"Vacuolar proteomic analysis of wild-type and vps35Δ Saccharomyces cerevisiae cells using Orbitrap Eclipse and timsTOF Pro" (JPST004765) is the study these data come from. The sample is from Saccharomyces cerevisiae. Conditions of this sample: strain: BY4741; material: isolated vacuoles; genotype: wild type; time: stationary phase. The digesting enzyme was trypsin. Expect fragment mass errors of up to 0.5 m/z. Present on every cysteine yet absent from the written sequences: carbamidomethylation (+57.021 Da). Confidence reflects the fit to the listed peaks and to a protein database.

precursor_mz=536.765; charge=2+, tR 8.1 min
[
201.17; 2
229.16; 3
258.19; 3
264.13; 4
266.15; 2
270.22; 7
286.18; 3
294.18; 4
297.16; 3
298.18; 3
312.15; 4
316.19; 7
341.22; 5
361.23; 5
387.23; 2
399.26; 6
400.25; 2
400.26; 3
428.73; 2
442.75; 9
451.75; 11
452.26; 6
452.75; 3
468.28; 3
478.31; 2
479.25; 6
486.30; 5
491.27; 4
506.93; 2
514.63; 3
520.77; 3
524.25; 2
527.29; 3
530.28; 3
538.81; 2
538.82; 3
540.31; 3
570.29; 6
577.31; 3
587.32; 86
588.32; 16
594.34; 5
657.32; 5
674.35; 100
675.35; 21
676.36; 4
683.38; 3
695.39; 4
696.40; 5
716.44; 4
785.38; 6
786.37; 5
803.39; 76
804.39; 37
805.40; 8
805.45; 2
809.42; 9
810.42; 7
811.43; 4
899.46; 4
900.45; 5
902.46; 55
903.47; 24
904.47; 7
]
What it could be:
#1 AVVESPEGER	99%
PTMs: none
Bond coverage: 5 of 9
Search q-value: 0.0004
Measured neutral mass: 1071.515 Da
Identified fragments: y3 (361.23), y5 (587.32), y6 (674.35), y7 (803.39), y8 (902.46), y8^2 (451.75), b3 (270.22), b4 (399.26), b5 (486.30), y2-H2O (286.18), y5-NH3 (570.29), y6-NH3 (657.32), y7-H2O (785.38), y8-H2O^2 (442.75), b5-H2O (468.28), b4 isotope (400.25), y5 isotope (588.32), y6 isotope (675.35), y7 isotope (804.39), y8 isotope (903.47)